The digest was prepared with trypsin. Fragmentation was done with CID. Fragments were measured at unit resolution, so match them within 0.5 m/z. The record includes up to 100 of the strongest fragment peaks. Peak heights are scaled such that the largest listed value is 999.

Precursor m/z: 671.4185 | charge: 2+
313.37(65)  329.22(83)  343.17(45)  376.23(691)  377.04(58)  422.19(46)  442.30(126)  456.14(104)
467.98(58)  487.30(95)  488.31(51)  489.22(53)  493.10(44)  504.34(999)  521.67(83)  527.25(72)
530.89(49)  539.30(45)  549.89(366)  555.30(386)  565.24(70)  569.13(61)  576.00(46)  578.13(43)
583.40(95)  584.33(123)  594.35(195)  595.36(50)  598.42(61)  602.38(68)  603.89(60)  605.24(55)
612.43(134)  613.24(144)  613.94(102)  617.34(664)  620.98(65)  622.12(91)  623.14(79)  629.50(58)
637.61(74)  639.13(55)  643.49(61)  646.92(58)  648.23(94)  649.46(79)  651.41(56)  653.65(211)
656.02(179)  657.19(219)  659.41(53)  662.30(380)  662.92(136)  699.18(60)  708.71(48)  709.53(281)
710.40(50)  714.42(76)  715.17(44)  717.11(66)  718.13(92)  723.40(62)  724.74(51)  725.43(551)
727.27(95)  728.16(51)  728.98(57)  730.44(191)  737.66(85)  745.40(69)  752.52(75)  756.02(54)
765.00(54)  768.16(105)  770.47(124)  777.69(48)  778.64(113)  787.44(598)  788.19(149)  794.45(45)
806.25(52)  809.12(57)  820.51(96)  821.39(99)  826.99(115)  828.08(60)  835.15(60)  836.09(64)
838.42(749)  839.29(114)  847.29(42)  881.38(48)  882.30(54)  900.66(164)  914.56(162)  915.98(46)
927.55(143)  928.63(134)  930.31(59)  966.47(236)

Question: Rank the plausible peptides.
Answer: DAIAALGLLQK(+229.16)
Reliability: 99%

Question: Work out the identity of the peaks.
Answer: y2 504.34, b9 838.42, y1 376.23, y3 617.34, y5 787.44, b8 725.43, b6 555.30, p-H2O^2 662.30, b10 966.47, b7-H2O 594.35, y4 730.44, y6 900.66, b7 612.43, b5 442.30, y5-NH3 770.47, b9+i 839.29, y10^2 613.94, b9-H2O 820.51, y2-NH3 487.30, y1+i 377.04, b7-H2O+i 595.36, a4 343.17